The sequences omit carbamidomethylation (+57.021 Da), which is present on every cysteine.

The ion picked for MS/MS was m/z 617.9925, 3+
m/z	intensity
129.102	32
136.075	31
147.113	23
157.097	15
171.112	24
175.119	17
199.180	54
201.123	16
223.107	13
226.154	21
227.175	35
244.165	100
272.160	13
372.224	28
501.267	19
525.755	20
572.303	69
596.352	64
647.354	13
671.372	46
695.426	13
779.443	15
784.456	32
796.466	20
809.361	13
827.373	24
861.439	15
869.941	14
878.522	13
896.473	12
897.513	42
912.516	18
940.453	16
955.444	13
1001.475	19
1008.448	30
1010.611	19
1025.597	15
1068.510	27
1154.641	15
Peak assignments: 147.113 [y(1) +K], 244.165 [y(2) +P], 372.224 [y(4) +GA], 501.267 [y(5) +E], 572.303 [y(6) +A], 671.372 [y(7) +V], 784.456 [y(8) +L], 912.516 [y(9) +Q], 1025.597 [y(10) +I], 1154.641 [y(11) +E], 869.941 [y(17)++], 171.112 [b(2) +LG], 272.160 [b(3) +T], 827.373 [b(8)], 940.453 [b(9) +I], 1068.510 [b(10) +Q], 129.102 [y(1)-H2O], 226.154 [y(2)-H2O], 809.361 [b(8)-H2O], 525.755 [b(10)-H2O++]
Leading candidate: LGTAMSHEIQLVAEGAPK (0.99)
Mods: none | Monoisotopic mass: 1850.9560 Da | Mass error: -0.2 ppm | Bonds covered: 13 of 17 | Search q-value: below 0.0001 | Neutral mass: 1850.956 Da

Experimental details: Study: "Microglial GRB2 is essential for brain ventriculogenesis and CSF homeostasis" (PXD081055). Sample species: Mus musculus. Recorded for this sample: material: whole brain; genotype: microglia-specific Grb2 knockout (Cx3cr1-Cre Grb2 fl/fl); health: hydrocephalus. Enzymatic digestion was performed using trypsin. Spectra were recorded on Q Exactive Plus using HCD fragmentation.